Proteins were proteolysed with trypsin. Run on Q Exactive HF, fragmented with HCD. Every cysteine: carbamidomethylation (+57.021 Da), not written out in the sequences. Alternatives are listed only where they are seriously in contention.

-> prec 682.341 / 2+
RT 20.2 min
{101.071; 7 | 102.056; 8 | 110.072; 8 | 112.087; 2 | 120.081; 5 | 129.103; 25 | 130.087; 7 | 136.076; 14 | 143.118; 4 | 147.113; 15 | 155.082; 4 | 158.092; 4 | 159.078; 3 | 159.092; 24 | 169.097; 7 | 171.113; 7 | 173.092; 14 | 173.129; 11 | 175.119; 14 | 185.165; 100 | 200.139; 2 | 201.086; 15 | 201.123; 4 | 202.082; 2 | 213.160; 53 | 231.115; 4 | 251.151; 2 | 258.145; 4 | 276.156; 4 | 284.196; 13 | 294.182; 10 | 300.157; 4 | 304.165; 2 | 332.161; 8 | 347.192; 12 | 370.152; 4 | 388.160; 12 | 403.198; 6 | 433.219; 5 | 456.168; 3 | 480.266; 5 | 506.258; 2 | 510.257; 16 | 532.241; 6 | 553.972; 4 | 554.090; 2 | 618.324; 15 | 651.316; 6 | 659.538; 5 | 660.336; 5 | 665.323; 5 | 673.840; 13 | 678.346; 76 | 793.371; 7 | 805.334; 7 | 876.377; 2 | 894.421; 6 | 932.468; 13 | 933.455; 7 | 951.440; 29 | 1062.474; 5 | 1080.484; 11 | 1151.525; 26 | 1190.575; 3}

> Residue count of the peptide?
13 amino acid residues.

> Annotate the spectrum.
y1 +K at 147.113; y2 +E at 276.156; y3 +A at 347.192; y4 +Y at 510.257; y6 +PA at 678.346; y7 +D at 793.371; y8 +T at 894.421; y9 +G at 951.440; y10 +E at 1080.484; y11 +A at 1151.525; b2 +LV at 213.160; b3 +A at 284.196; y1-H2O at 129.103; y1-NH3 at 130.087; y2-H2O at 258.145; y6-H2O at 660.336; y10-H2O at 1062.474; a2 at 185.165; int(VA-CO) at 143.118; int(GT) at 159.078; int(PA) at 169.097; int(VA) at 171.113; int(AE-CO) at 173.092; int(AE) at 201.086; int(VAE) at 300.157; int(PAY) at 332.161; int(PAYA) at 403.198; int(PAYAE) at 532.241; immonium E at 102.056; immonium Y at 136.076

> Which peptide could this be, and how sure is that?
LVAEGTDPAYAEK
Estimated confidence: confident, 99%

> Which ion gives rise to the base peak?
m/z 185.165 corresponds to a2, i.e. the first 2 residues (LV), charge 1+, minus CO.

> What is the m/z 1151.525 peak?
The signal at m/z 1151.525 is annotated y11: the last 11 residues (AEGTDPAYAEK), charge 1+.